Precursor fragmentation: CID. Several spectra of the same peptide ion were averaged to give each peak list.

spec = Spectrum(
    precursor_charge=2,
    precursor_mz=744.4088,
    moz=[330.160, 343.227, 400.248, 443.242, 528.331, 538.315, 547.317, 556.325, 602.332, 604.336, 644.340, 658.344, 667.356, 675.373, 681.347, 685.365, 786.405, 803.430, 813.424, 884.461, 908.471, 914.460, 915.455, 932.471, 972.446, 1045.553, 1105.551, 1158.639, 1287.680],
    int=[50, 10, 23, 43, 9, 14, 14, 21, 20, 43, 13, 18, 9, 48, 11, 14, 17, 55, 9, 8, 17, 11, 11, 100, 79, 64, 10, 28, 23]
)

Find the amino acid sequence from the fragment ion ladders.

The neutral mass is 1486.803 Da for the 2+ precursor at m/z 744.4088.

y ions read from the C-terminal end; the starting point is water plus a proton (19.018):
y 343.227: +324.209 = a stretch of undetermined residues
y 400.248: +57.021 = G
y 547.317: +147.069 = F
y 604.336: +57.019 = G
y 675.373: +71.037 = A
y 803.430: +128.057 = Q
y 932.471: +129.041 = E
y 1045.553: +113.082 = L/I
y 1158.639: +113.086 = L/I
y 1287.680: +129.041 = E
Last y -> MH+ (whole peptide): 200.13 = possibly L/I + S, or T + V (order not shown)

b series, reading in from the N-terminus, initial value a proton (1.007):
b 330.160: +329.153 = a stretch of undetermined residues
b 443.242: +113.082 = L/I
b 556.325: +113.083 = L/I
b 685.365: +129.040 = E
b 813.424: +128.059 = Q
b 884.461: +71.037 = A

Putting the steps together: (200.13 Da)ELLEQAGFG(324.209 Da). This is not a full sequence. Any L could be I.

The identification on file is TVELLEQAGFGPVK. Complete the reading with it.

200.13 = TV (calculated 200.116)
324.209 = PVK (calculated 324.216)
Total: 1486.803 Da calculated, 1486.803 Da from the precursor.

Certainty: 0.99
Labelled peaks: 932.47 is y9 | 1045.55 is y10 | 803.43 is y8 | 330.16 is b3 | 675.37 is y7 | 443.24 is b4 | 604.34 is y6 | 1158.64 is y11 | 1287.68 is y12 | 400.25 is y4 | 556.33 is b5 | 658.34 is y7-NH3 | 786.41 is y8-NH3 | 547.32 is y5 | 685.37 is b6 | 538.32 is b5-H2O | 644.34 is y12++ | 915.46 is y9-NH3 | 914.46 is y9-H2O | 343.23 is y3 | 667.36 is b6-H2O | 528.33 is a5 | 813.42 is b7 | 884.46 is b8